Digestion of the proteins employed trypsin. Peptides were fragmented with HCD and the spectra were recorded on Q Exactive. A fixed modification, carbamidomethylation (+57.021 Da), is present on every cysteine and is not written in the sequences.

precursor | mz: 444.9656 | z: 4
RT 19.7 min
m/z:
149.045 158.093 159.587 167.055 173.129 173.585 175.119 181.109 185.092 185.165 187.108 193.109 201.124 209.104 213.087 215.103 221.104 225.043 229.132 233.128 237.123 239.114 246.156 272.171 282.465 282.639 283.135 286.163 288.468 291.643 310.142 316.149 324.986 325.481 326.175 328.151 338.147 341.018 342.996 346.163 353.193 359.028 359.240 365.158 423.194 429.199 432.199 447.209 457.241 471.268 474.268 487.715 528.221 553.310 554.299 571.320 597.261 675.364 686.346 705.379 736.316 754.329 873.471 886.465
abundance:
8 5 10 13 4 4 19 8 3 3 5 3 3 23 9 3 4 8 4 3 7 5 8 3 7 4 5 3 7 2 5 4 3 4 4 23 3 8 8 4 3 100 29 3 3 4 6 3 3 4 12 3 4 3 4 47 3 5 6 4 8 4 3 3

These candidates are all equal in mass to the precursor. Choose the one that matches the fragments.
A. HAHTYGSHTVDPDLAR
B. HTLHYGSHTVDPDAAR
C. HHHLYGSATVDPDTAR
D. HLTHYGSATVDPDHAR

Candidate A, HAHTYGSHTVDPDLAR. Looking at matched b and y ions, we get 13 for A, 4 for B, 2 for C and 3 for D.

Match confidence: confident
Labelled peaks: 158.093 [y1-NH3] | 173.129 [int(TV-CO)] | 173.585 [b3(2+)] | 175.119 [y1] | 181.109 [a2] | 185.092 [int(DP-CO)] | 201.124 [int(TV)] | 209.104 [b2] | 213.087 [int(DP)] | 215.103 [b4-H2O(2+)] | 221.104 [int(HT-H2O)] | 229.132 [y2-NH3] | 239.114 [int(HT)] | 246.156 [y2] | 286.163 [y5(2+)] | 316.149 [int(TVD)] | 328.151 [b3-H2O] | 346.163 [b3] | 359.240 [y3] | 429.199 [b4-H2O] | 447.209 [b4] | 457.241 [y4-NH3] | 474.268 [y4] | 487.715 [b9-H2O(2+)] | 553.310 [y5-H2O] | 554.299 [y5-NH3] | 571.320 [y5] | 686.346 [y6] | 736.316 [b7-H2O] | 754.329 [b7] | 886.465 [y8]